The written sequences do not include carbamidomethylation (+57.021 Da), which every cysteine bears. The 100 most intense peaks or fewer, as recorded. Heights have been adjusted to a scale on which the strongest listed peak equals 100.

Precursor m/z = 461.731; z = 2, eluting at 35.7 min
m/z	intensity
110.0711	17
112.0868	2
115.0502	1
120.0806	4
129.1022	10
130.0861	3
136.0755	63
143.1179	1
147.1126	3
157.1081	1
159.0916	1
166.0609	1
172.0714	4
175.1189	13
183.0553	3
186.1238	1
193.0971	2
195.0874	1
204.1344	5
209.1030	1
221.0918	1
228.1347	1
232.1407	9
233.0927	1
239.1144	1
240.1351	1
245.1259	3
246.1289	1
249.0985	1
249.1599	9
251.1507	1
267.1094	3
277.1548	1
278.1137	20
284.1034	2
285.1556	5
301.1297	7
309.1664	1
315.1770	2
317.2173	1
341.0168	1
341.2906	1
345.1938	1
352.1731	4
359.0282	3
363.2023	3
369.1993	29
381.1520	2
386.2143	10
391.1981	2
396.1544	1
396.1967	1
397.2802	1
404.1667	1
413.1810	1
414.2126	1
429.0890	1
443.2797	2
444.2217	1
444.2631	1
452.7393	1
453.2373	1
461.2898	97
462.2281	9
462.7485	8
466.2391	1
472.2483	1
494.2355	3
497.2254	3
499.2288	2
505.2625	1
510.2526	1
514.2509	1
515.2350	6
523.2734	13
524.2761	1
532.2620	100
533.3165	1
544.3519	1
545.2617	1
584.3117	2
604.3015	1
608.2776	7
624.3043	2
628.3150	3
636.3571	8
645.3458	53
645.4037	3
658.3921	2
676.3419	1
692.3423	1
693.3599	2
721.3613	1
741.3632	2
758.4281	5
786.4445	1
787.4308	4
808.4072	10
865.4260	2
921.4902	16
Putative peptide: GGYIYHGR
How sure: 99%
Theoretical neutral mass: 921.4457 Da
Share of listed intensity explained: 55%
Bonds covered: 7 of 7
Residues the ladder does not order: none
What each peak is: imm H = 110.0711, imm R-NH3 = 112.0868, b2 = 115.0502, imm Y = 136.0755, y1-H2O = 157.1081, y1 = 175.1189, int. GY-CO = 193.0971, int. HG = 195.0874, int. GY = 221.0918, y2 = 232.1407, int. YI-CO = 249.1599, int. YI = 277.1548, b3 = 278.1137, int. YH = 301.1297, y3-NH3 = 352.1731, a4 = 363.2023, y3 = 369.1993, b4 = 391.1981, y6-NH3²⁺ = 396.1967, int. IYH = 414.2126, y4-H2O = 514.2509, y4-NH3 = 515.2350, y4 = 532.2620, y5-NH3 = 628.3150, y5 = 645.3458, y6 = 808.4072, y7 = 865.4260
Apparently also in the isolation window: NGLIHPNR [z=2] - b2 = 172.0714, b3 = 285.1556, y3 = 386.2143, y4 = 523.2734, y5 = 636.3571

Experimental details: The peptides result from digestion with trypsin. MS instrument: Orbitrap Exploris 480.